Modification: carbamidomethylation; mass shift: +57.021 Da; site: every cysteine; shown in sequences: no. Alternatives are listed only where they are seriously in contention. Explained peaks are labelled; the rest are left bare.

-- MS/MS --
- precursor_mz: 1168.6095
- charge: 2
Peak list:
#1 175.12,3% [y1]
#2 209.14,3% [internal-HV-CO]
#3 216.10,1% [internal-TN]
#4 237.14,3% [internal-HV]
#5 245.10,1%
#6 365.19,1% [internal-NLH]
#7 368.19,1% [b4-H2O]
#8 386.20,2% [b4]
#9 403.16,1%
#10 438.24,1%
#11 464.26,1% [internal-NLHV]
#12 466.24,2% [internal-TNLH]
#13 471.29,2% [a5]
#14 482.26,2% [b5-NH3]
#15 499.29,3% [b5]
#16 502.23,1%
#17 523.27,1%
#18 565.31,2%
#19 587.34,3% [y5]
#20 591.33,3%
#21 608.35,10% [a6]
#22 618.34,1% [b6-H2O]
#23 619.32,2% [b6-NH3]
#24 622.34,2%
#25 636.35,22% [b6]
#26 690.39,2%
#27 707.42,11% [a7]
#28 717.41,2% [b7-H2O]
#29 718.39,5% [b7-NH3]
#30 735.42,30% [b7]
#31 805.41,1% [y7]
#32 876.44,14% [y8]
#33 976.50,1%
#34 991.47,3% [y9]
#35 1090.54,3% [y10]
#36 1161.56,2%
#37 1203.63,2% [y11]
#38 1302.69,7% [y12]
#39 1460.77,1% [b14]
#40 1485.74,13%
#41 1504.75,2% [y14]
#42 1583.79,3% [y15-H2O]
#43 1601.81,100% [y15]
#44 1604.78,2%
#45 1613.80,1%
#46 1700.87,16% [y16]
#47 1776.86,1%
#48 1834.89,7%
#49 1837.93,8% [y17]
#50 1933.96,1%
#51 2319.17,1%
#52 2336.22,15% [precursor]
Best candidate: GITNLHVPSDVIVDASMPAMIR
Est. probability: 99%
Formula: C101H170N28O31S2
Monoisotopic mass: 2335.2028 Da
Share of listed intensity explained: 86%
Backbone bonds with an ion: 13 of 21
Source protein: Isocitrate dehydrogenase [NADP] (icd2, A0ABY3ZAJ5)
Location: 335-356
Organism: Streptomyces rimosus
Neutral mass: 2335.204 Da
Order taken from the database: G1-N4, S9-D10, S16-M17, P18-I21

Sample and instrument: Organism of origin: Streptomyces rimosus subsp. rimosus. Sample conditions: material: cells. Protein cleavage by trypsin. The mass spectrometer was Q Exactive HF. Fragment peaks have been charge-reduced to 1+ wherever their charge could be determined.